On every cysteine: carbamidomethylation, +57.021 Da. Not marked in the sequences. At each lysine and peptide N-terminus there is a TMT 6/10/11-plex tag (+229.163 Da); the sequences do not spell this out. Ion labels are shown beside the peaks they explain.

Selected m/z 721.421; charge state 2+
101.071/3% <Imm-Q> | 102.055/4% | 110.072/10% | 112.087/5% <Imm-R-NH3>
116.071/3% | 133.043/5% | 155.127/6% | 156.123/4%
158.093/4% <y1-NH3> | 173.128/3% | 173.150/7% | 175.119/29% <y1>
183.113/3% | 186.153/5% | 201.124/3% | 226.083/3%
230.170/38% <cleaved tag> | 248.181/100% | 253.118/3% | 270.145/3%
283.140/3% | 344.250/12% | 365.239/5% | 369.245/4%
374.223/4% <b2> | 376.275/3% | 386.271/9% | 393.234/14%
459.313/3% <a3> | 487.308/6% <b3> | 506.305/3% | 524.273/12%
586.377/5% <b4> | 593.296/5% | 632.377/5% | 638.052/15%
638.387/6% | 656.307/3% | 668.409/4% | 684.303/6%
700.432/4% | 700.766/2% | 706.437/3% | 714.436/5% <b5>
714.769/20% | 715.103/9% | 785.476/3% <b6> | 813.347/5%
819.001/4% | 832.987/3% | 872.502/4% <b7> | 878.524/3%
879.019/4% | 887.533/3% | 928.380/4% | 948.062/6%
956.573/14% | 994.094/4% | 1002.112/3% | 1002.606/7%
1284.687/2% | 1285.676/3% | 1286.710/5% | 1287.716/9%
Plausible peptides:
1. GSLVQASPANLR - fairly high
Calculated mass: 1440.8252 Da | Intensity explained: 22% | Species: Canis lupus | Residues the ladder does not order: G1-S2, P8-L11

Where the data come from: Sample species: Canis lupus familiaris. Experimental condition: material: cerebrospinal fluid; multiplexed groups: intervertebral disc herniation and healthy control, with pooled internal standard. Cleavage enzyme: trypsin. Which instrument? Q Exactive Plus.